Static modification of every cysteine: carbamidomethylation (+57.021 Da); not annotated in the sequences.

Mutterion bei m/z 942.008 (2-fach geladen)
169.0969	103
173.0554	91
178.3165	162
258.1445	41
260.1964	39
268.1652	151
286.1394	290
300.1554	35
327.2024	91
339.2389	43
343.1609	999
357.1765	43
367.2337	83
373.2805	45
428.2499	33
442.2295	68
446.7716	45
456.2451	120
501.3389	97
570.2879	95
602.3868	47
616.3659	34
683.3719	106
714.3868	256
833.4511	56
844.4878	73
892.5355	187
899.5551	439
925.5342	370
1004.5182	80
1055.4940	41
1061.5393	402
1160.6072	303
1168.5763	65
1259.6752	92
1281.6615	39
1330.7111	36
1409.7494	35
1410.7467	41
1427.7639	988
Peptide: [+43.0058]-ELGIPAVVGCGNATQLLK, good, 90%
Modifications: carbamylation on the N-terminus
Monoisotopic mass: 1881.9982 Da
Explained intensity: 71%
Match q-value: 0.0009
Observed mass: 1882.001 Da
Stretches of unproven order: G11-A13, L17-K18
Ions assigned: 343.1609 b3; 1427.7639 y14; 1061.5393 y10; 1160.6072 y11; 286.1394 b2; 714.3868 y14^2; 268.1652 internal GIP; 456.2451 b4; 169.0969 internal PA; 501.3389 y4; 1259.6752 y12; 327.2024 internal AVVG; 173.0554 b1; 367.2337 internal PAVV; 1004.5182 y9; 844.4878 y8; 602.3868 y5; 373.2805 y3; 1410.7467 y14-NH3; 258.1445 a2; 260.1964 y2; 1330.7111 y13; 1409.7494 y14-H2O; 428.2499 a4

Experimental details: Sample conditions: organism: Homo sapiens; method: Orbitrap Fusion Lumos, trypsin digest, EThcD. The protein sample was treated with trypsin for digestion. Fragmentation was carried out by HCD.